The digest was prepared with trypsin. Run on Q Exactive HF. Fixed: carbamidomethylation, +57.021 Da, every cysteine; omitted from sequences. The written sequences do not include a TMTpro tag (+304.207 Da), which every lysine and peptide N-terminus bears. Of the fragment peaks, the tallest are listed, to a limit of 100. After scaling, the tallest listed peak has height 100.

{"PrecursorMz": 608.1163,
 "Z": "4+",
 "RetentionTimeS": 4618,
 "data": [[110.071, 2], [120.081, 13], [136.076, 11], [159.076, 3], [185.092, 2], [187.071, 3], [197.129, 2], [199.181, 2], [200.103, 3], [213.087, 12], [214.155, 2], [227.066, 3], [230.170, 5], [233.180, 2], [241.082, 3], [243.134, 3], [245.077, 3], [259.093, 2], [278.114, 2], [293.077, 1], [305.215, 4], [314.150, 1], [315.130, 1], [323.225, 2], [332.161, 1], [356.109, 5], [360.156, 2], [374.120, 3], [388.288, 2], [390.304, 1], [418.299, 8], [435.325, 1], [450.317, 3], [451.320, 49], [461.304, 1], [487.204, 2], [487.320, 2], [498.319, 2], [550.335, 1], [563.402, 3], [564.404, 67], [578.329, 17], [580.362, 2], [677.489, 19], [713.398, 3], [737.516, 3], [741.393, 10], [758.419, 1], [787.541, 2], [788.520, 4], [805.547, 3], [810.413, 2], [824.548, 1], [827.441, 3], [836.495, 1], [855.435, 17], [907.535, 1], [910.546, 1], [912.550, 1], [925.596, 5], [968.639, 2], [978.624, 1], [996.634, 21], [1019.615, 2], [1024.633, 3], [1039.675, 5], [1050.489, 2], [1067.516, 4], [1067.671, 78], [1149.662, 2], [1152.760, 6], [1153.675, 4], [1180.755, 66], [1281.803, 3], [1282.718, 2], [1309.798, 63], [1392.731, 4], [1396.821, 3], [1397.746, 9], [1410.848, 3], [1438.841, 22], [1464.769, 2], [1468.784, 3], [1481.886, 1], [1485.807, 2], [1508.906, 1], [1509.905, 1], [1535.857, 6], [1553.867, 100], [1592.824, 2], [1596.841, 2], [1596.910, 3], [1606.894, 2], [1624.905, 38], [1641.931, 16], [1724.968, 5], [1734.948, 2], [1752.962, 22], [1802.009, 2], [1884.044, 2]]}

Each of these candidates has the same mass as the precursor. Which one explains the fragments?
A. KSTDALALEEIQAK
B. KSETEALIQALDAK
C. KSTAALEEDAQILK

Answer: C
How many b and y ions does each candidate match? 4 for A, 3 for B and 15 for C.

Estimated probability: 99%
Assignments:
b9: 1553.867
b5: 1067.671
y2: 564.404
b6: 1180.755
b7: 1309.798
y1: 451.320
b10: 1624.905
b8: 1438.841
b11: 1752.962
b4: 996.634
y3: 677.489
b9-H2O: 1535.857
a6: 1152.760
a11: 1724.968
a5: 1039.675
b3: 925.596
EED-H2O internal: 356.109
whole tag: 305.215
y4-NH3: 788.520
AQ internal: 200.103
a7: 1281.803
DA-CO internal: 159.076
a10: 1596.910
DA internal: 187.071
EE-H2O internal: 241.082
a8: 1410.848
ED internal: 245.077
y4: 805.547
b1: 737.516
LE internal: 243.134
EED internal: 374.120
ED-H2O internal: 227.066
a4: 968.639
b11-H2O: 1734.948
EE internal: 259.093
y4-H2O: 787.541
b10-H2O: 1606.894
LEED internal: 487.204
DAQ internal: 315.130
b2: 824.548
b4-H2O: 978.624